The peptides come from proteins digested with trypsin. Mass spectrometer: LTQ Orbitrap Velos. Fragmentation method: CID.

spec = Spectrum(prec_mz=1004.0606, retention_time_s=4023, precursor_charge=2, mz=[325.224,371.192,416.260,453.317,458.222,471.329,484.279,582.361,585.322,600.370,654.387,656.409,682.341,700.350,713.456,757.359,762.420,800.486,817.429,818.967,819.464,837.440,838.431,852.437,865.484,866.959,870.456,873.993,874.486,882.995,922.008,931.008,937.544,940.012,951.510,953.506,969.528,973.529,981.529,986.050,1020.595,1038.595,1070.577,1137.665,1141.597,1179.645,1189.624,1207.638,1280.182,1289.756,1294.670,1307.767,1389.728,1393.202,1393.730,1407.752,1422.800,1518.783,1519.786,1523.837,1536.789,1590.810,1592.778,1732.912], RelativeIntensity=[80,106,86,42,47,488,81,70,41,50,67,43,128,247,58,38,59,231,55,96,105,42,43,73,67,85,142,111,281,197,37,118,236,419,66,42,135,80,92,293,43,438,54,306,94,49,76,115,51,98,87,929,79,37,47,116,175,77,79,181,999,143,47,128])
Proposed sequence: LEQLTDGLVTHSLEPVKK (very high, 99%)
Mods: none
Formula: C89H151N23O29
Theoretical neutral mass: 2006.1048 Da
Error: +0.9 ppm
Explained intensity: 81%
Precursor neutral mass: 2006.107 Da
Order not shown by the fragments: L1-E2, G7-L8
Peak annotations: 1536.789 [b14], 1307.767 [y12], 471.329 [y4], 1038.595 [y9], 1137.665 [y10], 874.486 [y16-NH3^2+], 700.350 [b6], 937.544 [y8], 800.486 [y7], 882.995 [y16^2+], 1523.837 [y14], 1422.800 [y13], 870.456 [b8], 969.528 [b9], 682.341 [b6-H2O], 1732.912 [b16], 931.008 [b17^2+], 1407.752 [b13], 1207.638 [b11], 873.993 [y16-H2O^2+], 371.192 [b3], 819.464 [y15^2+ isotope], 1289.756 [y12-H2O], 818.967 [y15^2+], 1294.670 [b12], 866.959 [b16^2+], 484.279 [b4], 325.224 [internal PVK], 1389.728 [b13-H2O], 1519.786 [b14-H2O isotope], 1518.783 [b14-H2O], 1189.624 [b11-H2O], 852.437 [b8-H2O], 582.361 [y5-H2O], 654.387 [y12^2+], 951.510 [b9-H2O], 762.420 [y14^2+], 713.456 [y6], 817.429 [b15^2+], 1070.577 [b10], 600.370 [y5], 458.222 [internal QLTD], 1020.595 [y9-H2O], 453.317 [y4-H2O], 585.322 [b5], 922.008 [b17-H2O^2+]